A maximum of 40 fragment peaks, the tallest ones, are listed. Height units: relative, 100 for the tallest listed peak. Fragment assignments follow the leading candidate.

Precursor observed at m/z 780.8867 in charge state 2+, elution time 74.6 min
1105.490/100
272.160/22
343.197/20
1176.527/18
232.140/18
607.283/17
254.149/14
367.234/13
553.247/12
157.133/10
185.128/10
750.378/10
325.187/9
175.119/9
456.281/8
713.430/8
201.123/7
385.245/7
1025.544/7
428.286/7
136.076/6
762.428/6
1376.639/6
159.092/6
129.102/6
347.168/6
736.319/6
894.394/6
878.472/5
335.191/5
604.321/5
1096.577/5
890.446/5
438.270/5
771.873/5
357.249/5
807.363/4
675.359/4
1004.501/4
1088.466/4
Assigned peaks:
* 175.119 = y1
* 750.378 = y6
* 878.472 = y7
* 1025.544 = y8
* 1096.577 = y9
* 136.076 = immonium Y
Sequences that fit:
1) ATYEAFKGEFLER: good, 90%
Theoretical neutral mass: 1559.7620 Da
Share of listed intensity explained: 10%
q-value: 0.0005
Probable second peptide in the scan: IAEHGQTAAGVDWNSQAGQIMR [z=3] - b2 185.128, y5 604.321, y6 675.359, y8 890.446, y9 1004.501

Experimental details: Proteins were cut into peptides with trypsin. How were the spectra acquired? On Orbitrap Exploris 480, using HCD.